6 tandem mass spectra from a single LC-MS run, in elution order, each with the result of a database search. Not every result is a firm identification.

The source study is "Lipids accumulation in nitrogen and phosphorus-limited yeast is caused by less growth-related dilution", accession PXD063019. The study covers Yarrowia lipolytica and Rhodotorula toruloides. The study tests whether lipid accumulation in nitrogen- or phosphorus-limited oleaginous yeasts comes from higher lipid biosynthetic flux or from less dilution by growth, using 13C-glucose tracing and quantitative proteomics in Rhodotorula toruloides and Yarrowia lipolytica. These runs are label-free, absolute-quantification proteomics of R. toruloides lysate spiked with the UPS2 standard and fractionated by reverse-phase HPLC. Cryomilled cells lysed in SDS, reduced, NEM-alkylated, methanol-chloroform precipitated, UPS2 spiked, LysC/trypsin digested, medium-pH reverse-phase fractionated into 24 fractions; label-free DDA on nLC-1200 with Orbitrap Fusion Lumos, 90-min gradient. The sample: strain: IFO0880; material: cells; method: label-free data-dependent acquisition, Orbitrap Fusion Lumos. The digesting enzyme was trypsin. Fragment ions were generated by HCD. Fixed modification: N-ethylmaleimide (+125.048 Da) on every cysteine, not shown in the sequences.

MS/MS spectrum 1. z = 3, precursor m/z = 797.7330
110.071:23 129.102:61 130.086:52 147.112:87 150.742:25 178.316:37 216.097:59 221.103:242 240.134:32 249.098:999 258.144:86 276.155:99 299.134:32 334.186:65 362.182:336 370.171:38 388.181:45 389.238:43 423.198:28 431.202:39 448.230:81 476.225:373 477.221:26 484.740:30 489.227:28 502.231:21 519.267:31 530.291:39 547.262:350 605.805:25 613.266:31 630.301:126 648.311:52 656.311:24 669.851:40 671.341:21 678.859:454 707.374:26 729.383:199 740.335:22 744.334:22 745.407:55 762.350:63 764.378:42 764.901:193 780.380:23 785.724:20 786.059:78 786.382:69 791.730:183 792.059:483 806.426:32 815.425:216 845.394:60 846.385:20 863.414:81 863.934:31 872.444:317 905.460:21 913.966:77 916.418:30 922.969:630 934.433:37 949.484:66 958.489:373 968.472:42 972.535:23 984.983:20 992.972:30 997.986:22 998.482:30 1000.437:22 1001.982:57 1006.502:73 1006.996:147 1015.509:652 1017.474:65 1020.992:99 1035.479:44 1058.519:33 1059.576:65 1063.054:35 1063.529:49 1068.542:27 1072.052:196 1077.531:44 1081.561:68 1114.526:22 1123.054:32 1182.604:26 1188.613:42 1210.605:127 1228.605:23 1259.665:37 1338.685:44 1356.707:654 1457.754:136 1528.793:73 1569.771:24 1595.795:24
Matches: no peptide assigned

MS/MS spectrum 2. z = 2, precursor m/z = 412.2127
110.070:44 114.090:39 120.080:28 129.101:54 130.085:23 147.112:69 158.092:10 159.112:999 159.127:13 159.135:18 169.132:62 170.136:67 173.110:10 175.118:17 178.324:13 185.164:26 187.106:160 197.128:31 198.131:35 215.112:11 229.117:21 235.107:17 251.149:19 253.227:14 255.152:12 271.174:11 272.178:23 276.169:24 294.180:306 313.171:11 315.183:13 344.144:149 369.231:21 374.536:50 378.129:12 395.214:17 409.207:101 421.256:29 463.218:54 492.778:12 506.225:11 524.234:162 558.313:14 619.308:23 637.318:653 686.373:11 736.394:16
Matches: {"SVIDDFK": "confident, 98%"}
Calculated mass: 822.4123 Da
Precursor mass error: -1.8 ppm
Bond coverage: 6 of 6
Fragment annotation: 159.112 [a2], 637.318 [y5], 294.180 [y2], 524.234 [y4], 187.106 [b2], 344.144 [int IDD], 409.207 [y3], 147.112 [y1], 129.101 [y1-H2O], 120.080 [imm F], 276.169 [y2-H2O], 619.308 [y5-H2O], 130.085 [y1-NH3], 229.117 [int ID], 736.394 [y6], 378.129 [int DDF], 506.225 [y4-H2O]

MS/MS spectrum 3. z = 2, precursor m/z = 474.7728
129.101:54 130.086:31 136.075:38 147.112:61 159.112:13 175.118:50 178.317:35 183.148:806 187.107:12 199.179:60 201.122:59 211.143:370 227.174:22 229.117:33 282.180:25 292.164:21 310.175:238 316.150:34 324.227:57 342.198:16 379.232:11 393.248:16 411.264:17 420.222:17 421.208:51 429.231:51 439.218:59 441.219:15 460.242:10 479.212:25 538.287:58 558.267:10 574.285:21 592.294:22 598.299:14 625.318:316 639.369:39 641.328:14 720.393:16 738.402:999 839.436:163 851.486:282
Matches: {"PIISVEYK": "fairly confident, 90%"}
Calculated mass: 947.5328 Da
Precursor mass error: -1.8 ppm
Bond coverage: 7 of 7
Fragment annotation: 738.402 [y6], 183.148 [a2], 211.143 [b2], 625.318 [y5], 851.486 [y7], 310.175 [y2], 147.112 [y1], 199.179 [int II-CO], 439.218 [y3], 201.122 [int IS], 538.287 [y4], 324.227 [b3], 129.101 [y1-H2O], 421.208 [y3-H2O], 429.231 [int ISVE], 639.369 [b6], 136.075 [imm Y], 316.150 [int SVE], 229.117 [int VE], 130.086 [y1-NH3], 479.212 [int SVEY], 227.174 [int II], 292.164 [y2-H2O], 411.264 [b4], 393.248 [b4-H2O], 720.393 [y6-H2O], 159.112 [int SV-CO], 187.107 [int SV]

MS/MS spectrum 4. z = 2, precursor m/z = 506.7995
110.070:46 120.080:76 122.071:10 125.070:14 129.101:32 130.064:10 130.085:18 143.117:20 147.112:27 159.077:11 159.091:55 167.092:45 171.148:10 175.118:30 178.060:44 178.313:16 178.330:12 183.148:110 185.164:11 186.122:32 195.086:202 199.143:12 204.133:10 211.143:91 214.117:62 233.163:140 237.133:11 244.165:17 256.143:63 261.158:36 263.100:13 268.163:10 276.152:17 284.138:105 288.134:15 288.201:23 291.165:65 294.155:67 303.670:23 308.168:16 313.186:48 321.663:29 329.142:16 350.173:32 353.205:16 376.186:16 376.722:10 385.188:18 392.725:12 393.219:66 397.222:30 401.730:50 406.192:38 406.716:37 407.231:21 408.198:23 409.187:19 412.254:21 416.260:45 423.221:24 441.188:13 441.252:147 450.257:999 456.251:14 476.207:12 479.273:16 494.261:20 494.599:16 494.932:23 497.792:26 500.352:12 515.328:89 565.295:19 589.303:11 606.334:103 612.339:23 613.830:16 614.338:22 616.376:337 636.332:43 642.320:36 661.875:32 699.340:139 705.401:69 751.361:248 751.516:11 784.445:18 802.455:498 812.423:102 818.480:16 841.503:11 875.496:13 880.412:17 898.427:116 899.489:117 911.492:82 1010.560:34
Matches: {"LPWTVQLR": "confident, 98%"}
Calculated mass: 1011.5866 Da
Precursor mass error: -2.1 ppm
Bond coverage: 7 of 7
Fragment annotation: 450.257 [y7²⁺], 802.455 [y6], 616.376 [y5], 441.252 [y7-H2O²⁺], 183.148 [a2], 284.138 [int PW], 211.143 [b2], 515.328 [y4], 393.219 [y6-NH3²⁺], 256.143 [int PW-CO], 159.091 [imm W], 401.730 [y6²⁺], 416.260 [y3], 397.222 [b3], 175.118 [y1], 497.792 [parent-H2O²⁺], 288.201 [y2], 385.188 [int PWT], 784.445 [y6-H2O], 288.134 [int WT], 392.725 [y6-H2O²⁺]
Probably co-isolated: GHVNVVVIGHVDSGK, charge 3, m/z 506.28; its peaks: 147.112 [y1], 195.086 [b2], 204.133 [y2], 291.165 [y3], 294.155 [b3], 406.192 [y4], 408.198 [b4], 606.334 [b6], 642.320 [y6], 699.340 [y7], 705.401 [b7], 812.423 [y8], 818.480 [b8], 911.492 [y9], 1010.560 [y10]

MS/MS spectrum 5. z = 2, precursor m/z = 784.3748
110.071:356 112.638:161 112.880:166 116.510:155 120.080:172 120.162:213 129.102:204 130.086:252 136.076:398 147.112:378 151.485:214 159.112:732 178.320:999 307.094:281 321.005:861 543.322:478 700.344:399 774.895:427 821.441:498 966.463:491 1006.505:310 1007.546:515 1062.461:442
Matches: unidentified

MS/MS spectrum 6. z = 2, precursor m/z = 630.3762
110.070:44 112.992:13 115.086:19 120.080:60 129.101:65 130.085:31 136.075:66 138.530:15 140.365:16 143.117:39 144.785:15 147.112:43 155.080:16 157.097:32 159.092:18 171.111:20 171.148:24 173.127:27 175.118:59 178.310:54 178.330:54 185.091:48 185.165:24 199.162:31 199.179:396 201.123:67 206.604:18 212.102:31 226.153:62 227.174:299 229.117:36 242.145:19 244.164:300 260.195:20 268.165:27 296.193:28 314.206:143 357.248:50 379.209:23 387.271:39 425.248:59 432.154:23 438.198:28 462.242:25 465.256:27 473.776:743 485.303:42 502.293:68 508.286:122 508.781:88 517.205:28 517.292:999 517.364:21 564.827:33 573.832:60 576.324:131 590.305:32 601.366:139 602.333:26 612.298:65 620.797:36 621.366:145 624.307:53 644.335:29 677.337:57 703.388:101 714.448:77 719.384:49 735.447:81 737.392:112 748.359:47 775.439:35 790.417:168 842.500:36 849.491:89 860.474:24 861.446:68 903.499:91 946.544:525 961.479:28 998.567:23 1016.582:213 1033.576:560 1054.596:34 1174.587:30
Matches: no confident match